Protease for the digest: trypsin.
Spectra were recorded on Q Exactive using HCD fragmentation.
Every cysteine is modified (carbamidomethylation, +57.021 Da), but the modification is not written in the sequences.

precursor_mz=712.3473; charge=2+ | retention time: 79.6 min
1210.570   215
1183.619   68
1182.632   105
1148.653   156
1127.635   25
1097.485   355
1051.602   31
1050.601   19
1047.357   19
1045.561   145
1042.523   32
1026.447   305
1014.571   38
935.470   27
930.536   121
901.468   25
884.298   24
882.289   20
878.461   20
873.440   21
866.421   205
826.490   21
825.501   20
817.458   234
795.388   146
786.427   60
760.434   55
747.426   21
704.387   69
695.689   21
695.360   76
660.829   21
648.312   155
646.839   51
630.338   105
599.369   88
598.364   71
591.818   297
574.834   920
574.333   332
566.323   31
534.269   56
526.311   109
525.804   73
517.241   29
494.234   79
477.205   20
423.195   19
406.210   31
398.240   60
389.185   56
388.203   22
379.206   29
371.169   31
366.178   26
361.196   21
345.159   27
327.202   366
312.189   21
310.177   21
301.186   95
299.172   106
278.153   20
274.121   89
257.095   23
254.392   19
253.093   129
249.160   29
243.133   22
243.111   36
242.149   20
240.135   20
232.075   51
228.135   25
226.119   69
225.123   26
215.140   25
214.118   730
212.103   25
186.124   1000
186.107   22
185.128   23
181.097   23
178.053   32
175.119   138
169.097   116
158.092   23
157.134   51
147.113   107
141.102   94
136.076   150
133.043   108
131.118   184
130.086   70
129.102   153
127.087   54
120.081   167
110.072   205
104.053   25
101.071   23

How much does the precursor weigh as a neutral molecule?
A neutral mass of 1422.680 Da follows from (m/z − 1.00728) × 2.

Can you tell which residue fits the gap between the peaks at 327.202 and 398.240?
Observed difference: 71.038. Matching residue: alanine (A). Residue mass: 71.037.

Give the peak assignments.
y1: 147.113
y2: 278.153
y3: 406.210
y4: 534.269
y5: 648.312
y6: 795.388
y7: 866.421
y8: 1026.447
y9: 1097.485
y10: 1210.570
b2: 214.118
b3: 327.202
b4: 398.240
y1-H2O: 129.102
y1-NH3: 130.086
y3-H2O: 388.203
y3-NH3: 389.185
y4-NH3: 517.241
b3-NH3: 310.177
a2: 186.124
internal LA-CO: 157.134
internal LA: 185.128
internal AC: 232.075
internal LAC: 345.159
internal NQQ: 371.169
Q immonium: 101.071
M immonium: 104.053
F immonium: 120.081
C(cam) immonium: 133.043

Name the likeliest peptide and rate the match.
NVLACAFNQQMK, secure